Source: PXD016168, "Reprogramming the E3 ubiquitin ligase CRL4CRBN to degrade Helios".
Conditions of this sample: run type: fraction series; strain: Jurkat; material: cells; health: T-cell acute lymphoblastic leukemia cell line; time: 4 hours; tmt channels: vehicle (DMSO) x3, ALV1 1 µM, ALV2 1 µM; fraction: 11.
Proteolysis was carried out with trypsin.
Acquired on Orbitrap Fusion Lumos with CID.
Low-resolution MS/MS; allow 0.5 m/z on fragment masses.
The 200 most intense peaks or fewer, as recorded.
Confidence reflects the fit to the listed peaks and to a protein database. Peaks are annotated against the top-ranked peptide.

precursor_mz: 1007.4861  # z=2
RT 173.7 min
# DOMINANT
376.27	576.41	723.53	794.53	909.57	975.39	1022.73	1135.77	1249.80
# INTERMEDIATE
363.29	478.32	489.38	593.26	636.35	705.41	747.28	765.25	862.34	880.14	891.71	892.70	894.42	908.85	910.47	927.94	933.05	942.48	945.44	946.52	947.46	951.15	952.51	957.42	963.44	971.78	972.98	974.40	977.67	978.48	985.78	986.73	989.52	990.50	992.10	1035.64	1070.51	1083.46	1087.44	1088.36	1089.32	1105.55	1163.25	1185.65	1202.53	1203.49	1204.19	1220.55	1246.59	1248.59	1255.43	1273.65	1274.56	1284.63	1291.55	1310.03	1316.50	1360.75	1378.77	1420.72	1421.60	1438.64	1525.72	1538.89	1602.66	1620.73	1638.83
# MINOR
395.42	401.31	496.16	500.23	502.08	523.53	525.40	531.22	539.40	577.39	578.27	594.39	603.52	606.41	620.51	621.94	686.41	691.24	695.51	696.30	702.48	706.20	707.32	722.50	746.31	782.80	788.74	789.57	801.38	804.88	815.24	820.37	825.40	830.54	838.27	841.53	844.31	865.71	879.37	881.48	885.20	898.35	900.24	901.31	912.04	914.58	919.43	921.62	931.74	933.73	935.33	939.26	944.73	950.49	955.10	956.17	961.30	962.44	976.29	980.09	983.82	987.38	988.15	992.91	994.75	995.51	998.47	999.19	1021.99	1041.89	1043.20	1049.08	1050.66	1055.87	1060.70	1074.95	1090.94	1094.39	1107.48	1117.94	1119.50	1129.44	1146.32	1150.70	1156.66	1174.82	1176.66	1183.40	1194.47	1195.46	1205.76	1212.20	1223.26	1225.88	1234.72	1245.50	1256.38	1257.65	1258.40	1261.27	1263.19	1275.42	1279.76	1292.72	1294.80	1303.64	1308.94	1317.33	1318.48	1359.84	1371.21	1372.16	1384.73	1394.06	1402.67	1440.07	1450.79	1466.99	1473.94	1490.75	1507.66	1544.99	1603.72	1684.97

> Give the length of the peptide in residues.
Residues: 16.

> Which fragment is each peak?
* 376.27 = y1
* 489.38 = y2
* 576.41 = y3
* 723.53 = y4
* 794.53 = y5
* 909.57 = y6
* 1022.73 = y7
* 1135.77 = y8
* 1249.80 = y9
* 1378.77 = y10
* 1538.89 = y11
* 636.35 = b6
* 765.25 = b7
* 879.37 = b8
* 1105.55 = b10
* 1220.55 = b11
* 1291.55 = b12
* 1438.64 = b13
* 1525.72 = b14
* 1638.83 = b15
* 747.28 = b7-H2O
* 862.34 = b8-NH3
* 974.40 = b9-H2O
* 975.39 = b9-NH3
* 1087.44 = b10-H2O
* 1202.53 = b11-H2O
* 1273.65 = b12-H2O
* 1420.72 = b13-H2O
* 1507.66 = b14-H2O
* 1620.73 = b15-H2O
* 577.39 = y3 isotope
* 910.47 = y6 isotope
* 976.29 = b9-NH3 isotope
* 1292.72 = b12 isotope

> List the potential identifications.
GDDTSC[Carbamidomethyl]ENLLDAFSIK[TMT6plex]
Chance of being right: 0.99

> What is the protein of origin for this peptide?
Nesprin-2 (SYNE2, Q8WXH0), residues 1394 to 1409.

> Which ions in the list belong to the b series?
b6, b7, b8, b10, b11, b12, b13, b14 and b15.

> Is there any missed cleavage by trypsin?
No.

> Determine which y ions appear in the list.
y1, y2, y3, y4, y5, y6, y7, y8, y9, y10 and y11.